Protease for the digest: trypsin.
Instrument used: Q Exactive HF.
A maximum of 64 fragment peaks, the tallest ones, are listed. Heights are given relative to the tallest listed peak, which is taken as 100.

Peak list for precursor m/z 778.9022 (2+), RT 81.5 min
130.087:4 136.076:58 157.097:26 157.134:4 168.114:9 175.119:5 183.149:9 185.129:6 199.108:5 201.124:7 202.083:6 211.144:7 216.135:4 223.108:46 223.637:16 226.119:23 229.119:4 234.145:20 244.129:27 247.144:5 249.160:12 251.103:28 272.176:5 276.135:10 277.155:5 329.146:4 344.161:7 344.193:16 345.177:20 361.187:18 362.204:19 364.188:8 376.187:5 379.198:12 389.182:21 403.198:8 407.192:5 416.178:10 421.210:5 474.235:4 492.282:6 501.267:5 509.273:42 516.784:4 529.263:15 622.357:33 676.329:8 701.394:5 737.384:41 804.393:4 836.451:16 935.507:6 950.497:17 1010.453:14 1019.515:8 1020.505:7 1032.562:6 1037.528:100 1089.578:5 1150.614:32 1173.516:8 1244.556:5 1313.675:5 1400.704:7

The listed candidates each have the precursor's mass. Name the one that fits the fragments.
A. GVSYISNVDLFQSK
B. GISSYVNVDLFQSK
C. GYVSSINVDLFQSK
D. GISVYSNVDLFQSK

Candidate A. How many b and y ions match? 14 for A, 8 for B, 9 for C and 8 for D.

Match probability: 0.99
Fragment ions: 130.087 -> y1-NH3, 136.076 -> Imm-Y, 157.097 -> b2, 201.124 -> internal IS, 202.083 -> internal SN, 216.135 -> a3, 223.108 -> internal SY-CO, 226.119 -> b3-H2O, 229.119 -> internal DL, 234.145 -> y2, 244.129 -> b3, 249.160 -> internal YI-CO, 251.103 -> internal SY, 276.135 -> internal FQ, 277.155 -> internal YI, 329.146 -> internal NVD, 344.193 -> y3-H2O, 345.177 -> y3-NH3, 362.204 -> y3, 364.188 -> internal SYI, 376.187 -> internal DLF, 379.198 -> a4, 389.182 -> b4-H2O, 407.192 -> b4, 416.178 -> internal SNVD, 509.273 -> y4, 622.357 -> y5, 737.384 -> y6, 836.451 -> y7, 950.497 -> y8, 1019.515 -> y9-H2O, 1020.505 -> y9-NH3, 1037.528 -> y9, 1150.614 -> y10, 1313.675 -> y11, 1400.704 -> y12